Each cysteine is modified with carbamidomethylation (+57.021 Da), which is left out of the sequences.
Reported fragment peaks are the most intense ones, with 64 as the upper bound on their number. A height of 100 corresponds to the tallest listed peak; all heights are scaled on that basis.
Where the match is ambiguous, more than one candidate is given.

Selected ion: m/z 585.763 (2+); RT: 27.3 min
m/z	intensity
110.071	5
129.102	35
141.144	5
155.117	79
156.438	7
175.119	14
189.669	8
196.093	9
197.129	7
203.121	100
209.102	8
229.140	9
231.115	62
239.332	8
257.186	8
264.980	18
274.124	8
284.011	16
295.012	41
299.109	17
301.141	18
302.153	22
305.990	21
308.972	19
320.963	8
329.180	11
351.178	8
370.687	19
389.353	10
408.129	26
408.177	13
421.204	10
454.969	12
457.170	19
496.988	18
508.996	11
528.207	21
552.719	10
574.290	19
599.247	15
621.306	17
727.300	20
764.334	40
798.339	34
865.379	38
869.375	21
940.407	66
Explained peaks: 110.07: imm(H) | 203.12: a2 | 231.12: b2 | 274.12: int(MAA) | 302.15: b3 | 351.18: int(AAHA) | 457.17: y4 | 528.21: y5 | 599.25: y6 | 727.30: y7 | 798.34: y8 | 869.38: y9 | 940.41: y10
Rank 1: VMAAAQAAHADD [secure]
Mods: none; Formula: C47H75N15O18S; Monoisotopic mass: 1169.5135 Da

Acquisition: The sample material stems from Homo sapiens. Which fragmentation method? HCD.